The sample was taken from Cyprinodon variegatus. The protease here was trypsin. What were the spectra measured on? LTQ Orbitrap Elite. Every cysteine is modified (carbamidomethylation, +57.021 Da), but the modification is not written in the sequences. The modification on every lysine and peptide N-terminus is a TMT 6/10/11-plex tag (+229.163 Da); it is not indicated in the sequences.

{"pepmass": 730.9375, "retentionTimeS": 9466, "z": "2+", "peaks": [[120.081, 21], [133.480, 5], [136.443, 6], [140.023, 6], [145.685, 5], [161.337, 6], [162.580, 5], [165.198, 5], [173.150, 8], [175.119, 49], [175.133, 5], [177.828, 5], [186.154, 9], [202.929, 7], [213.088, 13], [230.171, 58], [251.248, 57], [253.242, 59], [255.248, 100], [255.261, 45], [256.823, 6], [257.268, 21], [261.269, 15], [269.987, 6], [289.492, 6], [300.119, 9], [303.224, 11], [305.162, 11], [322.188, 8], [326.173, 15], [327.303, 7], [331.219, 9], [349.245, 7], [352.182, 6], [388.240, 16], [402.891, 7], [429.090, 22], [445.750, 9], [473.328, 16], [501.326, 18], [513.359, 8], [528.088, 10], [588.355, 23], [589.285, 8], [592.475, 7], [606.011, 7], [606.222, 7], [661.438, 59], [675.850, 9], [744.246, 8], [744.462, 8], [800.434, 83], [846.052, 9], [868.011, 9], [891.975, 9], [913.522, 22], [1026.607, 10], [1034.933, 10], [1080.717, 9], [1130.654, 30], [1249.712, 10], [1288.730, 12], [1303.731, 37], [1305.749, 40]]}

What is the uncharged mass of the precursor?
1459.860 Da, which is the difference m/z − 1.00728 multiplied by 2.

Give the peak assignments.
{"y1 +R": 175.12, "y2 +F": 322.19, "y5 +LLL": 661.44, "y10": 1130.65, "b1 +T": 331.22, "b2 +G": 388.24, "b3 +L": 501.33, "b4 +S": 588.36, "b6 +PD": 800.43, "b7 +L": 913.52, "b8 +L": 1026.61, "y2-NH3": 305.16, "a1": 303.22, "a3": 473.33, "internal SPD": 300.12, "internal PDL": 326.17, "imm F": 120.08, "whole tag": 230.17}

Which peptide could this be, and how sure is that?
TGLSPDLLLFR [99%]

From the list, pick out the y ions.
y1, y2, y5 and y10.

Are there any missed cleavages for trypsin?
Zero.

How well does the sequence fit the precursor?
That is an error of +0.2 ppm, since the calculated m/z is 730.9374.